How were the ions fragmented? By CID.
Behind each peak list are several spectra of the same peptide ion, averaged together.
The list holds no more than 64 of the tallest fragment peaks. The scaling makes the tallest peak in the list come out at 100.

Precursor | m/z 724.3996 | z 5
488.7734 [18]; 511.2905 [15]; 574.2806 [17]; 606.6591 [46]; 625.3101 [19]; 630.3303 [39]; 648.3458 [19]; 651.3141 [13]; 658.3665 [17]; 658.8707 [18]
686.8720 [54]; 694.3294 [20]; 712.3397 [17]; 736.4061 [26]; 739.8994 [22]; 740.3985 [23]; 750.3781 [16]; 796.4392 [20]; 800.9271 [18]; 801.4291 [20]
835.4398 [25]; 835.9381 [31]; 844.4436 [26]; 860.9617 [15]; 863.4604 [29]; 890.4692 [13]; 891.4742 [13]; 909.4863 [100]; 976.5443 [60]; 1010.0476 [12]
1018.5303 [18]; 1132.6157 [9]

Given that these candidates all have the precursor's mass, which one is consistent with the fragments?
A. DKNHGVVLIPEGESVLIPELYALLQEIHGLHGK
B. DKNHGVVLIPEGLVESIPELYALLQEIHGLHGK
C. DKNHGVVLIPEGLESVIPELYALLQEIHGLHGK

(B)
Matched b and y ions: 17 for A, 20 for B and 18 for C.

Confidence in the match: 0.99
Fragment assignments: 488.77 (b9²⁺) | 511.29 (y5) | 574.28 (int PELYA) | 606.66 (y16³⁺) | 625.31 (int PEGLVE) | 630.33 (b12²⁺) | 648.35 (y6) | 651.31 (b6) | 658.37 (y12²⁺) | 658.87 (y12²⁺ M+1) | 686.87 (b13²⁺) | 736.41 (b14²⁺) | 739.90 (y13²⁺) | 740.40 (y13²⁺ M+1) | 750.38 (b7) | 796.44 (y14²⁺) | 800.93 (b15²⁺) | 801.43 (b15²⁺ M+1) | 835.44 (b16-H2O²⁺) | 835.94 (b16-H2O²⁺ M+1) | 844.44 (b16²⁺) | 860.96 (y15²⁺) | 863.46 (b8) | 890.47 (y8) | 891.47 (y8 M+1) | 909.49 (y16²⁺) | 976.54 (b9) | 1018.53 (y9)